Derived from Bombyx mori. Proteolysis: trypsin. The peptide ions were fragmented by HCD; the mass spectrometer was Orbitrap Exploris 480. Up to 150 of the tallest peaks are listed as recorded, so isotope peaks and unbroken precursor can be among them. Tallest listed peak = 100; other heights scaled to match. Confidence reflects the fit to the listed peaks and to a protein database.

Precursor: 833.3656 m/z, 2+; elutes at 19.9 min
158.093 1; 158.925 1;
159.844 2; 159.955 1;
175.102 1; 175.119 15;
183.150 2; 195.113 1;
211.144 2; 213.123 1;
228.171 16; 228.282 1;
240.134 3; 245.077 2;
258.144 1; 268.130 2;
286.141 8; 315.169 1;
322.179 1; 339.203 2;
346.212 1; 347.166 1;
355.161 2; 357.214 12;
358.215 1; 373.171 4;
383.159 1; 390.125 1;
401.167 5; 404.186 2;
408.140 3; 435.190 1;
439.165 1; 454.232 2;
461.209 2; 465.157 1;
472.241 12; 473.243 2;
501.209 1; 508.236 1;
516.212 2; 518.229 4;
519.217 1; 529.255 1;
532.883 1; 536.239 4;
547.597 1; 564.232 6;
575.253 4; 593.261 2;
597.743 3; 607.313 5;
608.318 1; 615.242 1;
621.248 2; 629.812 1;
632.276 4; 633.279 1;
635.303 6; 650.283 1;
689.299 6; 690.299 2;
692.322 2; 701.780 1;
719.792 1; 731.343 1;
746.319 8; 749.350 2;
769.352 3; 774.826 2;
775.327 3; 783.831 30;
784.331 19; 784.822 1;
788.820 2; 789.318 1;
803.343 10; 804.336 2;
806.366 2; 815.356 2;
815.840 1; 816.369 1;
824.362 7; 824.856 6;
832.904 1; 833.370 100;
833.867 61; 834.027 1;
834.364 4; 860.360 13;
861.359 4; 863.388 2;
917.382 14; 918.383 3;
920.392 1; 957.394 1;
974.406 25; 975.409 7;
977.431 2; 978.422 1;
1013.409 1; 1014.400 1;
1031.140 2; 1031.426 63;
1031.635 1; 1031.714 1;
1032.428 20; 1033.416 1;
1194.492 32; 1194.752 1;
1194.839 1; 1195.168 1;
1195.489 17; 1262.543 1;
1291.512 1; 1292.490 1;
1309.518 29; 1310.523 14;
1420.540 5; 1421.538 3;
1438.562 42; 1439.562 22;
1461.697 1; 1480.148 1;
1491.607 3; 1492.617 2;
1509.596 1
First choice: VKEDYGGGGGGGGGGGGD(+57.02)R, probability 0.75
Annotated peaks: 158.093: y1-NH3, 175.119: y1, 211.144: b2-NH3, 228.171: b2, 240.134: internal-KE-H2O, 245.077: internal-ED, 258.144: internal-KE, 339.203: b3-H2O, 347.166: y2, 355.161: internal-KED-H2O, 357.214: b3, 358.215: b3 isotope, 373.171: internal-KED, 404.186: y3, 408.140: internal-EDY, 454.232: b4-H2O, 461.209: y4, 472.241: b4, 473.243: b4 isotope, 501.209: y5-NH3, 516.212: y14(2+), 518.229: y5, 536.239: internal-KEDY, 575.253: y6, 597.743: y15(2+), 607.313: a5, 608.318: a5 isotope, 615.242: y7-NH3, 632.276: y7, 633.279: y7 isotope, 635.303: b5, 689.299: y8, 690.299: y8 isotope, 692.322: b6, 719.792: y17(2+), 731.343: b7-H2O, 746.319: y9, 749.350: b7, 774.826: y18-H2O(2+), 775.327: y18-NH3(2+), 783.831: y18(2+), 784.331: y18(2+) isotope, 803.343: y10, 806.366: b8, 824.362: precursor-H2O(2+), 824.856: precursor-H2O(2+) isotope, 833.370: precursor(2+), 833.867: precursor(2+) isotope, 834.364: precursor(2+) 2nd isotope, 860.360: y11, 861.359: y11 isotope, 863.388: b9, 917.382: y12, 918.383: y12 isotope, 974.406: y13, 975.409: y13 isotope, 977.431: b11, 1013.409: y14-H2O, 1014.400: y14-NH3, 1031.426: y14, 1032.428: y14 isotope, 1194.492: y15, 1262.543: b16, 1291.512: y16-H2O, 1292.490: y16-NH3, 1309.518: y16, 1310.523: y16 isotope, 1420.540: y17-H2O, 1421.538: y17-H2O isotope, 1438.562: y17, 1439.562: y17 isotope, 1491.607: b18, 1492.617: b18 isotope